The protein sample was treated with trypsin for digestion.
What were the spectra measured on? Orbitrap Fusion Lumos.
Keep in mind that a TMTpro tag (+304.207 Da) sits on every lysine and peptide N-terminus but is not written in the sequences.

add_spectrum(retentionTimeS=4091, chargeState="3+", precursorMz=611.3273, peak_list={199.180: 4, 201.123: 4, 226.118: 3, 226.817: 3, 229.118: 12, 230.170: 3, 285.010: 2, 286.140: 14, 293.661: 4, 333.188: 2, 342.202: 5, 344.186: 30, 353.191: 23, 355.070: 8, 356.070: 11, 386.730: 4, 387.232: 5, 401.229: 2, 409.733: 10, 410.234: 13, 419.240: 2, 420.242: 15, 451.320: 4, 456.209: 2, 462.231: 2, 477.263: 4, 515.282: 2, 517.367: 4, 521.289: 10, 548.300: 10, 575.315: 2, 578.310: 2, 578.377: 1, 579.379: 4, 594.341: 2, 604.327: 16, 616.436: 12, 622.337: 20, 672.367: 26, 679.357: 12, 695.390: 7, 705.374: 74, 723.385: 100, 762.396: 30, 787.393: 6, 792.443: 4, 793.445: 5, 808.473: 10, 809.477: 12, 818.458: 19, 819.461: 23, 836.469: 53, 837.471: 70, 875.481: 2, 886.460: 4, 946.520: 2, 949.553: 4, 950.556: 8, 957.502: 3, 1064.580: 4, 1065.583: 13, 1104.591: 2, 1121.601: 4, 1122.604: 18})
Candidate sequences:
  GDAVDIAVDPIEGTR, probability 0.90
Mods: only the fixed ones
Calculated mass: 1830.9648 Da
Explained intensity: 12%
Bond coverage: 10 of 14
Measured neutral mass: 1830.960 Da
Assignments:
333.188	y3+
462.231	y4+
477.263	b2+
548.300	b3+
575.315	y5+
672.367	y6+
762.396	b5+
787.393	y7+
875.481	b6+
886.460	y8+
946.520	b7+
957.502	y9+